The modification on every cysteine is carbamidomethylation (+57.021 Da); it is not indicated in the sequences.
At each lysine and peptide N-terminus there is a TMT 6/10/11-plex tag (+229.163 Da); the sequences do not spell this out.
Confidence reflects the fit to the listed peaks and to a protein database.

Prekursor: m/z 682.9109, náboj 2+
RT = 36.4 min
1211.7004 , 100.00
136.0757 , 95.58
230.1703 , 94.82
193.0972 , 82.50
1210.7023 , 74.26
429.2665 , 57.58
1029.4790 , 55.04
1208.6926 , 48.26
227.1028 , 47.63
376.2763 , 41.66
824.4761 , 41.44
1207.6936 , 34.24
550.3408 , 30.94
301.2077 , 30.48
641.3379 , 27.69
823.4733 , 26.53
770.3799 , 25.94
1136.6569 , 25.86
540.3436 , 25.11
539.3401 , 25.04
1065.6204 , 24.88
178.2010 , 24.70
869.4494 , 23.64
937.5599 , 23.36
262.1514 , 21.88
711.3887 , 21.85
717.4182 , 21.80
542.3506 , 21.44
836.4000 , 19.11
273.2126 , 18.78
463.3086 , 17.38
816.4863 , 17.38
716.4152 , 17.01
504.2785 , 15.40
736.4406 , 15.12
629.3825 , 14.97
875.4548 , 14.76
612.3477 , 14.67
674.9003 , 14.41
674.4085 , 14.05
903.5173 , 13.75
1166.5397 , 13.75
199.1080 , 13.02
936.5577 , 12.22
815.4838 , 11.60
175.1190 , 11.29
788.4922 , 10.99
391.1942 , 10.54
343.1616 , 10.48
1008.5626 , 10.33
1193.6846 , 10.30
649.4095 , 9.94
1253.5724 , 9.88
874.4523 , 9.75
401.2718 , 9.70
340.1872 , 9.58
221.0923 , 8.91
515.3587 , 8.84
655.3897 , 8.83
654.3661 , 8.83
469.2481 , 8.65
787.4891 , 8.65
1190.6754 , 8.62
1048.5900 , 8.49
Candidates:
1) AQLSSVSSK [99%]
Mods: only the fixed ones
Monoisotopic mass: 1363.8077 Da
Share of listed intensity explained: 27%
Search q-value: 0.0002
Source protein: Zinc finger CCCH-type antiviral protein 1 (Zc3hav1, Q3UPF5)
Organism: Mus musculus
Observed mass: 1363.807 Da
Order taken from the database: none
Ions assigned: 230.1703: tag ion, 429.2665: b2, 376.2763: y1, 550.3408: y3, 301.2077: b1, 823.4733: y6, 542.3506: b3, 273.2126: a1, 463.3086: y2, 716.4152: b5, 736.4406: y5, 629.3825: b4, 936.5577: y7, 815.4838: b6, 649.4095: y4, 401.2718: a2, 787.4891: a6

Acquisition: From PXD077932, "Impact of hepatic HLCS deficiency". Sample species: Mus musculus. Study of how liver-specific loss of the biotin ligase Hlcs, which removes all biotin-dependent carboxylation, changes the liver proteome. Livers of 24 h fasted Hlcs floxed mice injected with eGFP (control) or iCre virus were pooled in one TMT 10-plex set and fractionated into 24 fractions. Experimental condition: run type: fraction series; material: liver; genotype: Hlcs floxed; time: 24 h fasted; tmt mix: eGFP-injected control and iCre-injected Hlcs liver knockout; fraction: 7. Enzyme: trypsin. Instrument = Orbitrap Fusion Lumos; fragmentation = HCD.